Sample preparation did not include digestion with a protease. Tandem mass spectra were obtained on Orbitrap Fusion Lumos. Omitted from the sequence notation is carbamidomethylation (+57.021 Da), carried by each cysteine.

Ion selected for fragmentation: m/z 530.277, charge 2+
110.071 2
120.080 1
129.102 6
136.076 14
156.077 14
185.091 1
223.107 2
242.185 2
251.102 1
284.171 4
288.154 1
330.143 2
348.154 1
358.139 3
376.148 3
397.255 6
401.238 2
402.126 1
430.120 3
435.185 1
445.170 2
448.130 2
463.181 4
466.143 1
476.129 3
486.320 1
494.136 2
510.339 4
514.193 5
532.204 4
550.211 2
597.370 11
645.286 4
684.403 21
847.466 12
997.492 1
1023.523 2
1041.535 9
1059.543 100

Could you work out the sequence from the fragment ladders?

The precursor ion at m/z 530.277 carries charge 2+, so its neutral mass is 1058.539 Da.

Starting from water plus a proton (19.018), the y series reads from the C-terminus:
y1 156.077: +137.059 = H
y2 284.171: +128.094 = K
y3 397.255: +113.084 = L/I
y4 510.339: +113.084 = L/I
y5 597.370: +87.031 = S
y6 684.403: +87.033 = S
y7 847.466: +163.063 = Y
The gap from the last y ion to the whole peptide (MH+) is 212.08, which corresponds to a gap (could be D + P, in either order)

Start at 1.007 (a proton) and follow the b series from the N-terminus:
b? 376.148: +375.141 = a gap (residues unknown)
b? 463.181: +87.033 = S
b? 550.211: +87.030 = S

That gives [212.08]YSSLLKH; these steps do not settle the rest. L = Leu or Ile.

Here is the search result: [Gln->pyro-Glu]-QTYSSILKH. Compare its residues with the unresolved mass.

[Gln->pyro-Glu]-QT accounts for the 212.08 gap (calc. 212.080).
Total: 1058.540 Da calculated, 1058.539 Da from the precursor.

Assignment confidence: 99%
Ions assigned:
ion	m/z
precursor	1059.543
y(6)	684.403
y(1)	156.077
imm. Y	136.076
y(7)	847.466
y(5)	597.370
y(3)	397.255
y(4)	510.339
b(6)-H2O	645.286
y(2)	284.171
b(5)-H2O	532.204
b(4)	463.181
b(3)	376.148
b(3)-H2O	358.139
internal LK	242.185
b(4)-H2O	445.170
imm. H	110.071
b(5)	550.211
internal SSIL	401.238
internal YS-CO	223.107
internal SSI	288.154
a(3)	348.154
a(4)	435.185
a(2)	185.091
internal YS	251.102